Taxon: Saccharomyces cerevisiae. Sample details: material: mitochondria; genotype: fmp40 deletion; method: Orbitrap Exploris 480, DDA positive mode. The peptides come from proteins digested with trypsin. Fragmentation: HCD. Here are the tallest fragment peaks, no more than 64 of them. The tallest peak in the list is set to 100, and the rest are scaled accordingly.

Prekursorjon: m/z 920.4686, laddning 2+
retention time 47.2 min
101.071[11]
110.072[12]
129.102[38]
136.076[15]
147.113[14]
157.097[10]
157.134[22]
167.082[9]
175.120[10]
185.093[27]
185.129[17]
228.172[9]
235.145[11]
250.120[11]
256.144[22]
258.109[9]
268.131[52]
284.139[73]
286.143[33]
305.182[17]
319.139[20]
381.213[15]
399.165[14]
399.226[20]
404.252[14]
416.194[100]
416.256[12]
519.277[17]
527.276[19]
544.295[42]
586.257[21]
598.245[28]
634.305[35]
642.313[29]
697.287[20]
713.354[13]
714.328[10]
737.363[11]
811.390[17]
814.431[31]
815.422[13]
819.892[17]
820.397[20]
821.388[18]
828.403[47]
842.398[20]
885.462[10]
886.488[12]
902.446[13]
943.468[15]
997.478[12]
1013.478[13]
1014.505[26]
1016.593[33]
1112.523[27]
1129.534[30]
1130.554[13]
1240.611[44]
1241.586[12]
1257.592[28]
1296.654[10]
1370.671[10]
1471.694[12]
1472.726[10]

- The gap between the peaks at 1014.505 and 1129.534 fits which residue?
  Difference 115.029, in line with aspartate (D) (residue mass 115.027).

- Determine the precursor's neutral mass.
  It comes to 1838.923 Da, via (m/z − 1.00728) × 2.

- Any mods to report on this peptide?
  No, there is none to report.

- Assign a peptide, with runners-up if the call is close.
  LAPSTLQDAEGNVKPWN
Chance of being right: 99%

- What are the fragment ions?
  immonium Q	101.071
a2	157.134
b2	185.129
int(AEG)	258.109
int(PST-H2O)	268.131
int(PST)	286.143
y2	319.139
y3-NH3	399.165
int(PSTL)	399.226
y3	416.194
y4	544.295
int(PSTLQD)	642.313
y7	814.431
y15-NH3 2+	819.892
y15-NH3 2+ isotope	820.397
y15 2+	828.403
y8	943.468
y9-NH3	997.478
y9	1014.505
y10-NH3	1112.523
y10	1129.534
y11	1257.592
b13	1296.654
y12	1370.671
y13	1471.694

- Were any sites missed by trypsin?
  There are none.

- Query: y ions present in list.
  y2, y3, y4, y7, y8, y9, y10, y11, y12, y13 and y15.